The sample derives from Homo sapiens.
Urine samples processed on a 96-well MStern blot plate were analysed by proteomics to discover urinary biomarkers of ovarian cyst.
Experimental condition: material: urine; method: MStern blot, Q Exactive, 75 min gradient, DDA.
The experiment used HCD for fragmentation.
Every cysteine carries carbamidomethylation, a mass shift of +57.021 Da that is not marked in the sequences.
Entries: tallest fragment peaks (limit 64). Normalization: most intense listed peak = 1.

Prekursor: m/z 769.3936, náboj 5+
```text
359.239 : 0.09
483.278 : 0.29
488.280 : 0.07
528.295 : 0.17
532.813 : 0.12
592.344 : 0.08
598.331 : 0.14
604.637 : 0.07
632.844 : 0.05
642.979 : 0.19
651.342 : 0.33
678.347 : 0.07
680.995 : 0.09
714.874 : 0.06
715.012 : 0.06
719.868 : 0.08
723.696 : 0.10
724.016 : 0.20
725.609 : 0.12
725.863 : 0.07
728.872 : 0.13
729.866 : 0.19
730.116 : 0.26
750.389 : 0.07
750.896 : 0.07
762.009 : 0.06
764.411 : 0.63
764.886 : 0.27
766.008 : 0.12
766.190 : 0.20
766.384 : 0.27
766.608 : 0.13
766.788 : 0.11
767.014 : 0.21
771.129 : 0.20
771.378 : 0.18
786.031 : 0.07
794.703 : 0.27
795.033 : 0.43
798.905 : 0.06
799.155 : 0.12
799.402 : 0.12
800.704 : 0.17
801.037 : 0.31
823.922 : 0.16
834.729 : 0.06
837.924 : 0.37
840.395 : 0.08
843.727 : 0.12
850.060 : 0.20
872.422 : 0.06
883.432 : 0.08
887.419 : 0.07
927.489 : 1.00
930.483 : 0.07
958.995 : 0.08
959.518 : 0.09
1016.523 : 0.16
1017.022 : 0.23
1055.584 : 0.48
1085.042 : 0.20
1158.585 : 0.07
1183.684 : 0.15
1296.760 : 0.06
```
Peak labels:
  359.24 y3
  488.28 y4
  651.34 y5
  927.49 y7
  1055.58 y8
  528.30 y8^2+
  1183.68 y9
  592.34 y9^2+
  1296.76 y10
  1016.52 y16^2+
  1085.04 y17^2+
  723.70 y17^3+
  1158.59 y18^2+
  883.43 y21^3+
  483.28 b8^2+
  532.81 b9^2+
  598.33 b10^2+
  678.35 b11^2+
  728.87 b12^2+
  837.92 b14^2+
  604.64 b15^3+
  642.98 b16^3+
  681.00 b17^3+
  767.01 b19^3+
  800.70 b20^3+
  887.42 b22^3+
  719.87 b12-18^2+
  801.04 b20^3+ isotope
  1017.02 y16^2+ isotope
ID: RLVRPEVDVMCTAFHDNEETFLKKYLYEIAR
Assignment confidence: near certain
Molecular formula: C172H268N46O50S2
Intensity explained: 51%
Protein: Albumin (ALB, P02768)
Order not shown by the fragments: R1-D8, Y25-L26, I29-R31